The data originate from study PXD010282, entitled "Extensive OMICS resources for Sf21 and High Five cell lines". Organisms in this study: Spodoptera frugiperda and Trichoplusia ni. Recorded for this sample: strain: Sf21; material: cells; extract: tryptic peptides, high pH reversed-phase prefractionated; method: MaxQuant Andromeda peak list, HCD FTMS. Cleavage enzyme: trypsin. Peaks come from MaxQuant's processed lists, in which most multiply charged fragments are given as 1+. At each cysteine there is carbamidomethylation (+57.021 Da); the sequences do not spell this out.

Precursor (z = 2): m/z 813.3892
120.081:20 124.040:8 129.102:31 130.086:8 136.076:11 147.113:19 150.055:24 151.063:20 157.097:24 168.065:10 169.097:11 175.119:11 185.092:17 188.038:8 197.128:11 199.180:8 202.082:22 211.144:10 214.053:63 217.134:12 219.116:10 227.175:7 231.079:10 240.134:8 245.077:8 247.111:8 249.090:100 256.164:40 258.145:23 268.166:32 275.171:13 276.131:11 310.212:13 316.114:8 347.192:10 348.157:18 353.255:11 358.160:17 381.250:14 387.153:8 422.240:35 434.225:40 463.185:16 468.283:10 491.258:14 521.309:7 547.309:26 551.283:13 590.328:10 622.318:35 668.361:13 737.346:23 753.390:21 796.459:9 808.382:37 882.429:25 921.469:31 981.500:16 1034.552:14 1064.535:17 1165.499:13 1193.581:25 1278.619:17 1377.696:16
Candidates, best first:
1. TM(ox)VDELLADAEFQK: confident
Error: -1.0 ppm | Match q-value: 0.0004 | Measured neutral mass: 1624.764 Da | Residues the ladder does not order: T1-M2
Annotation:
120.081	imm(F)
129.102	y1-H2O
130.086	y1-NH3
147.113	y1
185.092	b2-CH4SO
231.079	b2-H2O
249.090	b2
258.145	y2-NH3
275.171	y2
316.114	int. DAE
348.157	b3
358.160	int. DEL
387.153	int. ADAE
422.240	y3
463.185	b4
551.283	y4
622.318	y5
737.346	y6
808.382	y7
921.469	y8
1034.552	y9
1278.619	y11
1377.696	y12